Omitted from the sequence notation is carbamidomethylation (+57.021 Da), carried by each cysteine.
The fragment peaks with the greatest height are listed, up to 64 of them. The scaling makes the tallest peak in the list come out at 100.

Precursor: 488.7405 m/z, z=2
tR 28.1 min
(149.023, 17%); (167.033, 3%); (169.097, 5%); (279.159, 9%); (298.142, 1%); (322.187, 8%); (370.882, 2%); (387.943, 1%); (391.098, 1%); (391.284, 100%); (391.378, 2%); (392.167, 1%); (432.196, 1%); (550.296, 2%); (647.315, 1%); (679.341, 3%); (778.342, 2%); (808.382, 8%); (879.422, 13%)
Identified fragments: b(2) 169.097, b(3) 298.142, y(2) 322.187, y(4) 550.296, y(5) 679.341, y(6) 808.382, y(7) 879.422
Sequence: PAEELDFR
How sure: 0.99
Could also be: -
Modifications: none
Chemical formula: C43H65N11O15
Precursor error: +0.3 ppm
Backbone bonds with an ion: 5 of 7
Protein: Protein diaphanous homolog 1 (DIAPH1, O60610)
Taxon: Homo sapiens
Observed mass: 975.466 Da
Termini: one end was not made by the enzyme
Residues the ladder does not order: L5-D6, F7-R8

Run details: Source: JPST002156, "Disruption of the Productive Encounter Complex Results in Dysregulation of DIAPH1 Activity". The origin of the sample is Homo sapiens. The protease here was trypsin. The instrument was LTQ Orbitrap Velos, and the fragmentation method was HCD.